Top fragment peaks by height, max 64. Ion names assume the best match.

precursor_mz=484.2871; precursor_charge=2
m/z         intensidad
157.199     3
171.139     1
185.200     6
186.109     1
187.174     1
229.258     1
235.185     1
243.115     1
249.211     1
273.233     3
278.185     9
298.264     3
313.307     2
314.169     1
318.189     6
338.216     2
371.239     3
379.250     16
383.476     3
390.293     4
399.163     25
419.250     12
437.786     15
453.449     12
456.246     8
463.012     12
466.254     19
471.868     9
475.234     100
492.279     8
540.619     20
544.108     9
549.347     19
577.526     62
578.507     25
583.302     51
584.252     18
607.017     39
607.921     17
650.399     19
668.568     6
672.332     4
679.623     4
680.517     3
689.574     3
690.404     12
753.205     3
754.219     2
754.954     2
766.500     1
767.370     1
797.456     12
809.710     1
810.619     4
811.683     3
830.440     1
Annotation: 278.185 -> y2 +PR[Label:13C(6)], 379.250 -> y3 +T, 549.347 -> y5 +GL, 650.399 -> y6 +T, 797.456 -> y7 +F, 318.189 -> b3 +GLF, 690.404 -> b7
Proposed peptide: GLFTGLTPR[Label:13C(6)]
Certainty: 0.75
Could also be: something unlisted, 0.25
Precursor neutral mass: 966.560 Da

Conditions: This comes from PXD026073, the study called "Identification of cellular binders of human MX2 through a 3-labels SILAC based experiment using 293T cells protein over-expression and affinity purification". The sample is from Homo sapiens. SILAC-labelled 293T cells transfected with tagged constructs; streptavidin affinity purification; pooled samples on SDS-PAGE, in-gel trypsin digestion; nanoLC C18 reversed phase, Orbitrap Velos Pro, data-dependent Top20 CID. Conditions of this sample: strain: 293T; material: cell lysate; extract: streptavidin affinity purification. Peptides were produced with trypsin as the protease. Acquisition instrument: LTQ Orbitrap Velos. Note that fragments of known charge are reported as if singly charged.